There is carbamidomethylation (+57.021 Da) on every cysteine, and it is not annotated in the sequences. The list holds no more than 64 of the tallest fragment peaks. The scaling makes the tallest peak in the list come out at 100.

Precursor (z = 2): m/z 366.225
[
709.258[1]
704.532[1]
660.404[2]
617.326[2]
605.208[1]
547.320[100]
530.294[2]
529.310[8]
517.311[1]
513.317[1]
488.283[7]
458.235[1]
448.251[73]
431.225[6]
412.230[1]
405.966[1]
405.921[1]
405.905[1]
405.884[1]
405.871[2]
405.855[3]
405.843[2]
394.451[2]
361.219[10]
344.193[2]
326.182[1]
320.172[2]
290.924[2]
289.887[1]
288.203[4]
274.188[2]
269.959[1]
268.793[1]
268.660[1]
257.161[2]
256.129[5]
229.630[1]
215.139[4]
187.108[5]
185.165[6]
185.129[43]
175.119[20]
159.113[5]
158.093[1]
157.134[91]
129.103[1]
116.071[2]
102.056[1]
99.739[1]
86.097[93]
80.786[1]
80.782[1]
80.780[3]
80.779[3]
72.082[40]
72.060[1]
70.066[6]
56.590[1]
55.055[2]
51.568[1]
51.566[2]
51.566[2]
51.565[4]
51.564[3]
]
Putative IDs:
* ALVSSVR (confidence 99%)
Molecular formula: C31H58N10O10
Calculated mass: 730.4337 Da
Intensity explained: 84%
Observed mass: 730.435 Da
Stretches of unproven order: none
Identified fragments: {"immonium V": 72.08, "immonium L/I": 86.10, "a2": 157.13, "y1-NH3": 158.09, "internal VS-CO": 159.11, "y1": 175.12, "b2": 185.13, "internal VS": 187.11, "y2-NH3": 257.16, "y2": 274.19, "y3-NH3": 344.19, "y3": 361.22, "y4-NH3": 431.23, "y4": 448.25, "y5-H2O": 529.31, "y5-NH3": 530.29, "y5": 547.32, "y6": 660.40}

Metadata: The proteins had been digested by trypsin. Which instrument and fragmentation? Q Exactive HF and CID.